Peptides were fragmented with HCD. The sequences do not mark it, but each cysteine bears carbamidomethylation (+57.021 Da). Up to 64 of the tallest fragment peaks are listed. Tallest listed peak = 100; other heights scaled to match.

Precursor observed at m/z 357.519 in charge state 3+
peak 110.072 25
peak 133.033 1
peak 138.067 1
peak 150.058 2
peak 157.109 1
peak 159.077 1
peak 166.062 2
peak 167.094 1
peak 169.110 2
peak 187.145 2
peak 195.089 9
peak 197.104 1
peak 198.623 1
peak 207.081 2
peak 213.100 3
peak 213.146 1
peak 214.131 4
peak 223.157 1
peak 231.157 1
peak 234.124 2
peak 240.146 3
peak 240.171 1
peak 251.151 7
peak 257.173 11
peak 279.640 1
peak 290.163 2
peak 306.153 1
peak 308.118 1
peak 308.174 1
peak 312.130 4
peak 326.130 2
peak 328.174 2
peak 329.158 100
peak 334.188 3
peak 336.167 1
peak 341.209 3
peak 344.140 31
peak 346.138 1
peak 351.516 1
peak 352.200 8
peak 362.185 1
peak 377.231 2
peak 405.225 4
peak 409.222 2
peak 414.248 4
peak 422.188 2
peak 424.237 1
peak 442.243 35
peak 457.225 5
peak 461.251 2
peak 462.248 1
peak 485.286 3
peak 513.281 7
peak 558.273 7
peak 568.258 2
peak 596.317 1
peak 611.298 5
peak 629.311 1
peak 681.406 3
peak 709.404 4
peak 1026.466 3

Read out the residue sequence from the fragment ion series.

Precursor at m/z 357.519 and 3+, hence neutral mass 1069.535 Da.

From a start of water plus a proton (19.018), the y ions read from the C-terminal end:
y1 150.058: +131.040 = M
y2 207.081: +57.023 = G
y3 344.140: +137.059 = H
y4 457.225: +113.085 = L/I
y5 558.273: +101.048 = T
y6 629.311: +71.038 = A
MH+ minus the last y ion: 441.23 = a gap of unknown composition

b series | from N-terminus | start H+ (1.007):
b2 214.131: +213.124 = possibly G + R, or N + V (order not shown)
b3 329.158: +115.027 = D
b4 442.243: +113.085 = L/I
b5 513.281: +71.038 = A

So far the sequence reads [gap 213.124]DLATLHGM, with masses in place of the unread parts. Each L may be isoleucine.

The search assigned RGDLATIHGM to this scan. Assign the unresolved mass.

213.124 Da is RG, whose residues add up to 213.123.
The peptide's calculated mass is 1069.534 Da.

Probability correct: 0.99
Interpreted peaks: 150.058 -> y1 | 207.081 -> y2 | 344.140 -> y3 | 457.225 -> y4 | 558.273 -> y5 | 279.640 -> y5^2 | 629.311 -> y6 | 214.131 -> b2 | 329.158 -> b3 | 442.243 -> b4 | 513.281 -> b5 | 461.251 -> b9^2 | 326.130 -> y3-H2O | 611.298 -> y6-H2O | 306.153 -> y6-H2O^2 | 197.104 -> b2-NH3 | 312.130 -> b3-NH3 | 424.237 -> b4-H2O | 596.317 -> b6-H2O | 709.404 -> b7-H2O | 414.248 -> a4 | 485.286 -> a5 | 351.516 -> precursor-H2O^3 | 167.094 -> int HG-CO | 195.089 -> int HG | 223.157 -> int IH-CO | 251.151 -> int IH | 308.174 -> int IHG | 334.188 -> int TIH-H2O | 352.200 -> int TIH | 409.222 -> int TIHG | 110.072 -> immonium H